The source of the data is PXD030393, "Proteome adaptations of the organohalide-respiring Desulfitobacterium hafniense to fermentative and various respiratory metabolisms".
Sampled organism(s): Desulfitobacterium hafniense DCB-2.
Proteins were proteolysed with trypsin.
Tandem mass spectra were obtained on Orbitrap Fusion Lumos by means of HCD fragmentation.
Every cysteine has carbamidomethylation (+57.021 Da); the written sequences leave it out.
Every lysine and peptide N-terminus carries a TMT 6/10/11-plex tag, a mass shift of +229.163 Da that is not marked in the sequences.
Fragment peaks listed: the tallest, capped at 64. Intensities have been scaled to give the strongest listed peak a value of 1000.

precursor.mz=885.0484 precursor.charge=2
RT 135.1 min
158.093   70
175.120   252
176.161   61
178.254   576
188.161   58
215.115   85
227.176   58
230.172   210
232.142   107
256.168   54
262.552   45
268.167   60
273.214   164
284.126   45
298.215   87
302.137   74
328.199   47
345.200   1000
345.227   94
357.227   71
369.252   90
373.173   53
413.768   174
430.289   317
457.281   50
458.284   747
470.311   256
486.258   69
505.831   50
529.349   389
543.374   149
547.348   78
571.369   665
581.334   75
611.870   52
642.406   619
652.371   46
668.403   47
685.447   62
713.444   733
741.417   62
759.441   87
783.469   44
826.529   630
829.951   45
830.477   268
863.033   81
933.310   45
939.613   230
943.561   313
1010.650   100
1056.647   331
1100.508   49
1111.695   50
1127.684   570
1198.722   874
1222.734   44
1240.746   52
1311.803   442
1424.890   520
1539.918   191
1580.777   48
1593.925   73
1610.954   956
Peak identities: y1+ +R (175.120); y2+ +G (232.142); y3+ +L (345.227); y5+ +AL (529.349); y7+ +TE (759.441); y8+ +A (830.477); y9+ +L (943.561); y10+ +L (1056.647); y11+ +A (1127.684); y12+ +A (1198.722); y13+ +L (1311.803); y14+ +L (1424.890); b1+ +D (345.200); b2+ +L (458.284); b3+ +L (571.369); b4+ +A (642.406); b5+ +A (713.444); b6+ +L (826.529); b7+ +L (939.613); b8+ +A (1010.650); b9+ +T (1111.695); b10+ +E (1240.746); y1-NH3+ (158.093); y2-NH3+ (215.115); y3-NH3+ (328.199); b10-H2O+ (1222.734); a2+ (430.289); a3+ (543.374); a5+ (685.447); int LL (227.176); int LAA (256.168); int ATE-H2O (284.126); int LLA (298.215); int ATE (302.137); int LLAA (369.252); int ATEA (373.173); tag ion (230.172)
Suggested sequence: DLLAALLATEALLGR - confident, 99%
Modifications: only the fixed ones | Monoisotopic mass: 1768.0661 Da | Explained intensity: 75% | Protein match: Dihydropteroate synthase DHPS (Dhaf_0722, B8FW00) | Organism: Desulfitobacterium hafniense